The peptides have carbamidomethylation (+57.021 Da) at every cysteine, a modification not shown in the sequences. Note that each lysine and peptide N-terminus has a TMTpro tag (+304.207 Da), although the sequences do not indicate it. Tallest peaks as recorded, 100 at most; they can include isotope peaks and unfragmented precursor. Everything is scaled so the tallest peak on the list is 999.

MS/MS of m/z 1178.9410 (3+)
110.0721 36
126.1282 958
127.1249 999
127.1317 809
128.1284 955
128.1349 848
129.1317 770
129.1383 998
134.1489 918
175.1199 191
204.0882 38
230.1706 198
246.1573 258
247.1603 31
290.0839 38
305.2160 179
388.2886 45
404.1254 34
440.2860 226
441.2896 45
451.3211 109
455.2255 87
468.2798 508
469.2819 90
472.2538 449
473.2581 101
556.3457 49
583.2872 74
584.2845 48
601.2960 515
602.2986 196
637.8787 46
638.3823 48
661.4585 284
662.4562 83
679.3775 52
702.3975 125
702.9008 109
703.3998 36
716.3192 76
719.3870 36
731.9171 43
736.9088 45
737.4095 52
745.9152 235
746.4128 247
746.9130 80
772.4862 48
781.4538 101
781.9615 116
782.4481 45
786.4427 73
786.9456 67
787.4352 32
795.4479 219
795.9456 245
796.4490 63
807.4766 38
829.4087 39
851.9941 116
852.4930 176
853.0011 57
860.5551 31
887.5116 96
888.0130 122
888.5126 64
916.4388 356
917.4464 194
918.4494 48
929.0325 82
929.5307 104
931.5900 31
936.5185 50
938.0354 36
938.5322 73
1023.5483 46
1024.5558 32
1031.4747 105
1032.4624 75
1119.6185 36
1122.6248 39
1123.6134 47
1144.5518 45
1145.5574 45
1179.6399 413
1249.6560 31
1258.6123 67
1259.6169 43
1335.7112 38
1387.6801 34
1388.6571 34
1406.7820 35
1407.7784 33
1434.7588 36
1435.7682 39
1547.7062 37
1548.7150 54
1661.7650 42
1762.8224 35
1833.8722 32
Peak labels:
  175.1199 y1+ +R
  246.1573 y2+ +A
  472.2538 y4+ +PE
  601.2960 y5+ +E
  716.3192 y6+ +D
  829.4087 y7+ +L
  916.4388 y8+ +S
  1031.4747 y9+ +D
  1144.5518 y10+ +L
  1258.6123 y11+ +N
  468.2798 b1+ +Y
  679.3775 b3+ +PN
  556.3457 b4++ +K
  637.8787 b5++ +Y
  702.3975 b6++ +E
  745.9152 b7++ +S
  795.4479 b8++ +V
  851.9941 b9++ +I
  887.5116 b10++ +A
  938.0354 b11++ +T
  455.2255 y4-NH3+
  583.2872 y5-H2O+
  736.9088 b7-H2O++
  737.4095 b7-NH3++
  786.4427 b8-H2O++
  929.0325 b11-H2O++
  929.5307 b11-NH3++
  440.2860 a1+
  290.0839 CE internal
  404.1254 CEN internal
  807.4766 PNKY internal
  936.5185 PNKYE internal
  1023.5483 PNKYES internal
  305.2160 whole tag
  126.1282 reporter ion
  127.1249 reporter ion
  127.1317 reporter ion
  128.1284 reporter ion
  128.1349 reporter ion
  129.1317 reporter ion
  129.1383 reporter ion
  134.1489 reporter ion
  247.1603 y2+ iso1
  441.2896 a1+ iso1
  469.2819 b1+ iso1
  473.2581 y4+ iso1
  602.2986 y5+ iso1
  638.3823 b5++ iso1
  702.9008 b6++ iso1
  703.3998 b6++ iso2
  746.4128 b7++ iso1
  746.9130 b7++ iso2
  786.9456 b8-H2O++ iso1
  795.9456 b8++ iso1
  796.4490 b8++ iso2
  852.4930 b9++ iso1
  853.0011 b9++ iso2
  888.0130 b10++ iso1
  888.5126 b10++ iso2
  917.4464 y8+ iso1
  918.4494 y8+ iso2
  938.5322 b11++ iso1
  1024.5558 PNKYES internal iso1
  1145.5574 y10+ iso1
  1259.6169 y11+ iso1
Peptide matches:
#1 YPNKYESVIATLCENLDSLDEPEAR - 99%
Theoretical neutral mass: 3533.7845 Da | Precursor error: +4.7 ppm | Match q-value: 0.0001 | Species: Mus musculus | Neutral mass: 3533.801 Da | Order not shown by the fragments: P2-N3, L12-E14, P22-E23

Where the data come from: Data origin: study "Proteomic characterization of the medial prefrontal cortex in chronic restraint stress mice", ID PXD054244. The sample derives from Mus musculus. Proteolytic enzyme: trypsin. The peptides were measured on Orbitrap Fusion Lumos.